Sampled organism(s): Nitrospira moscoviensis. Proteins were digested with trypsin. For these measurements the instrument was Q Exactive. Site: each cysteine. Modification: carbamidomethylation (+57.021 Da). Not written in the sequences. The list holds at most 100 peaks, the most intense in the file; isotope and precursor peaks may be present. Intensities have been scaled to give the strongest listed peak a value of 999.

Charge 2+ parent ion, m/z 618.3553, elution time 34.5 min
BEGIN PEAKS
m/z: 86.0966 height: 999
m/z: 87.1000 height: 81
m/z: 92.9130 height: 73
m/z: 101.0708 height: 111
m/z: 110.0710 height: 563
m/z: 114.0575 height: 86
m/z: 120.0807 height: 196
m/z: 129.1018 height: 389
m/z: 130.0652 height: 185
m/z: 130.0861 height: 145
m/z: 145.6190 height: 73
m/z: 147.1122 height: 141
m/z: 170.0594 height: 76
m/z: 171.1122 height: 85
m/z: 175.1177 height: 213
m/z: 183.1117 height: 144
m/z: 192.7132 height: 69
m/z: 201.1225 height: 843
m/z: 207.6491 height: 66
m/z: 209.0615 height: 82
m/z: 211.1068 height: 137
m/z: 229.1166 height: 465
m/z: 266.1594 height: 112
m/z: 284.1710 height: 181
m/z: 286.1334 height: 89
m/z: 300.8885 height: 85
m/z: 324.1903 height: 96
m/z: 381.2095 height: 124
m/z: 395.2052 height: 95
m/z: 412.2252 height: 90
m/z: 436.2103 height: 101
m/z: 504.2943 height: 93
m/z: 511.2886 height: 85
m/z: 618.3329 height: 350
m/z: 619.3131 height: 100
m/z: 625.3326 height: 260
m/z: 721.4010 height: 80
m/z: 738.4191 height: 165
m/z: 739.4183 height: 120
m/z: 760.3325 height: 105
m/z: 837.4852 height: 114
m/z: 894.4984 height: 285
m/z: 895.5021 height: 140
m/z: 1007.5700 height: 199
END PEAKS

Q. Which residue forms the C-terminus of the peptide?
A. K = lysine.

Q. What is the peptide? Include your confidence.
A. EVIGVINVQHK
Probability correct: 0.99

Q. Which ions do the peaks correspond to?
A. imm. L/I 86.0966 | imm. L/I iso1 87.1000 | imm. Q 101.0708 | imm. H 110.0710 | y1-H2O 129.1018 | y1-NH3 130.0861 | y1 147.1122 | internal IG 171.1122 | a2 201.1225 | b2-H2O 211.1068 | b2 229.1166 | y2-H2O 266.1594 | y2 284.1710 | b3-H2O 324.1903 | b4-H2O 381.2095 | y3-NH3 395.2052 | y3 412.2252 | y9²⁺ 504.2943 | y4 511.2886 | y5 625.3326 | y6-NH3 721.4010 | y6 738.4191 | y6 iso1 739.4183 | y7 837.4852 | y8 894.4984 | y8 iso1 895.5021 | y9 1007.5700

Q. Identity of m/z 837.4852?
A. The m/z 837.4852 peak is y7, meaning the last 7 residues (VINVQHK), charge 1+.

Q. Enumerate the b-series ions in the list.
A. b2.